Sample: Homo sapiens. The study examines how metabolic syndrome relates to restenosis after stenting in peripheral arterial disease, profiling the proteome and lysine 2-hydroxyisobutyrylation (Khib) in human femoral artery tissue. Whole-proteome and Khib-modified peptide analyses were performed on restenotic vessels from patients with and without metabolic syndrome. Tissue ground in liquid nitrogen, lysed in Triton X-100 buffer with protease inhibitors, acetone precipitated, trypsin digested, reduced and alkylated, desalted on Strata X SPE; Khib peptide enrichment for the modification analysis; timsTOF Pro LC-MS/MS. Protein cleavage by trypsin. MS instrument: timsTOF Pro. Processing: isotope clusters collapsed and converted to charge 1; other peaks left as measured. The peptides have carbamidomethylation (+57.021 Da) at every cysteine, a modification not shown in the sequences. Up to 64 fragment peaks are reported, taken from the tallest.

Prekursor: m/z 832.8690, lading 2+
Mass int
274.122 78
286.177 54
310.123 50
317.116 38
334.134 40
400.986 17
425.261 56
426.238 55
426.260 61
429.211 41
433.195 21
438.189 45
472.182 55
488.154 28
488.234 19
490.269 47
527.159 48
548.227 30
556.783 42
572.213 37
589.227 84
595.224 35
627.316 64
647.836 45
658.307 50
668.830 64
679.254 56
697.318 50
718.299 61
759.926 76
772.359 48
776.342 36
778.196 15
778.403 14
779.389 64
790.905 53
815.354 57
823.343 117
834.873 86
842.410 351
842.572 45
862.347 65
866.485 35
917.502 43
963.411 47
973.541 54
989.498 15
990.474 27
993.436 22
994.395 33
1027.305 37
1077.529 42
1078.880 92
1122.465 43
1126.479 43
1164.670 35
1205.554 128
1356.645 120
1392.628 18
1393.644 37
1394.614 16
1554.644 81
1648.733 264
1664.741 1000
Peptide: LCGEESFGTGSDHLR 55%; else LCGEESFGTGSDHIR 40%
Measured neutral mass: 1663.723 Da
Fragment assignments (best match):
1664.741	parent
842.410	y8
1205.554	y11
589.227	b5
274.122	b2
862.347	b8-H2O
627.316	y5
425.261	y3